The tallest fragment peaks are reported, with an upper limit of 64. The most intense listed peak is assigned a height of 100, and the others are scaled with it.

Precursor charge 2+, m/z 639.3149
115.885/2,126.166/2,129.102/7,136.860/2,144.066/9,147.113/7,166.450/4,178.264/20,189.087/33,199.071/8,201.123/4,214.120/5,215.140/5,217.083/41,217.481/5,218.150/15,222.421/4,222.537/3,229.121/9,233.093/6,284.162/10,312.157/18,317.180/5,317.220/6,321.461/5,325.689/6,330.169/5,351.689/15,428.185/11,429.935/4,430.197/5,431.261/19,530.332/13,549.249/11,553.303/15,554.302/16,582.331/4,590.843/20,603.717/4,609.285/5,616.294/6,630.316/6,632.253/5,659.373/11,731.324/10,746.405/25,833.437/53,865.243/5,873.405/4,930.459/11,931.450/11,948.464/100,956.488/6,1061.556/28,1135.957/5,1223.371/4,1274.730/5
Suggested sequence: DTIDSSEVNVAK, probability 99%
Chemical formula: C52H88N14O23; Precursor error: +0.4 ppm; Bond coverage: 10 of 11; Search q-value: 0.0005; Protein: FAST kinase domain-containing protein 1, mitochondrial (FASTKD1, Q53R41); Position in protein: 221-232; Measured neutral mass: 1276.615 Da; Residues whose order the peaks leave open: D1-T2
Annotation: y1-H2O 129.102; y1 147.113; a2 189.087; b2-H2O 199.071; y2-NH3 201.123; internal-VN 214.120; internal-TI 215.140; b2 217.083; y2 218.150; internal-ID 229.121; b3-H2O 312.157; y3 317.220; b3 330.169; internal-SEVN 430.197; y4 431.261; y5 530.332; parent-H2O^2 630.316; y6 659.373; y7 746.405; y8 833.437; y9-H2O 930.459; y9 948.464; y10 1061.556

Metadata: Source organism: Homo sapiens. Sample conditions: clinical group: acute myeloid leukemia; extract: HLA-bound peptides (immunoprecipitation). Proteolytic digestion was not part of the sample preparation. Fragmentation mode: HCD.